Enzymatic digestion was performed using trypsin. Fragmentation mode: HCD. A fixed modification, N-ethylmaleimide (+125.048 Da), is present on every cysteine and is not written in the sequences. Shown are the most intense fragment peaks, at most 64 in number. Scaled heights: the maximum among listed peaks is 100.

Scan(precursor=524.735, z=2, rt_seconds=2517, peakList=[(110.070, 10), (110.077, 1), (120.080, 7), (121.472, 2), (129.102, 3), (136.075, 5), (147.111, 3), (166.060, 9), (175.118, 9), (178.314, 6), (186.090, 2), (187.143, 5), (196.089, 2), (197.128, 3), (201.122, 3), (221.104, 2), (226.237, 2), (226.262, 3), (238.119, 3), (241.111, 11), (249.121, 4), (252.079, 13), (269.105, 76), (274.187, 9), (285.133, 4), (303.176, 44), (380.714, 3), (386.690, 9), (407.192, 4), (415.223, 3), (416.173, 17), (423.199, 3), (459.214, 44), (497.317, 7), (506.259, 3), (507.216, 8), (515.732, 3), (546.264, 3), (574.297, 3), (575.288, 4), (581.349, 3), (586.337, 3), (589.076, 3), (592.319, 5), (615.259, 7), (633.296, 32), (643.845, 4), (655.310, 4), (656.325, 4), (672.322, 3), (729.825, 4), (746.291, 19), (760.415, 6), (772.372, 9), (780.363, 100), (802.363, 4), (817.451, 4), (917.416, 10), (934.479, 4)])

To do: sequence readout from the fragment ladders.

Given a precursor m/z of 524.735 and a charge of 2+, the neutral mass equals 1047.455 Da.

From the C-terminus, the y series, with water plus one proton (19.018) as its origin:
y1 175.118: +156.100 = R
y2 303.176: +128.058 = Q
y4 546.264: +243.088 = a gap consistent with D + Q, or E + N, or G + W
y5 633.296: +87.032 = S
y6 780.363: +147.067 = F
y7 917.416: +137.053 = H
From the final y ion to the full peptide (MH+): 131.05 = M

The b ladder begins at 1.007 (a proton) and is read from the N-terminus:
b2 269.105: +268.098 = a gap consistent with H + M
b3 416.173: +147.068 = F
b? 746.291: +330.118 = a gap, not read here
Taking water and the last b ion from MH+ leaves 284.16 = a gap consistent with Q + R

These singly charged ions give only part of the sequence: MHFS[243.088]QR.

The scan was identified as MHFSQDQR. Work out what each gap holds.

243.088: QD, 243.086 by calculation
The whole peptide comes to 1047.456 Da, against 1047.455 measured.

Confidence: 0.99
Labelled peaks: [(110.070, "imm. H"), (120.080, "imm. F"), (175.118, "y1"), (241.111, "a2"), (269.105, "b2"), (285.133, "internal HF"), (303.176, "y2"), (416.173, "b3"), (459.214, "y7(2+)"), (515.732, "p-18(2+)"), (546.264, "y4"), (633.296, "y5"), (746.291, "b6"), (780.363, "y6"), (917.416, "y7")]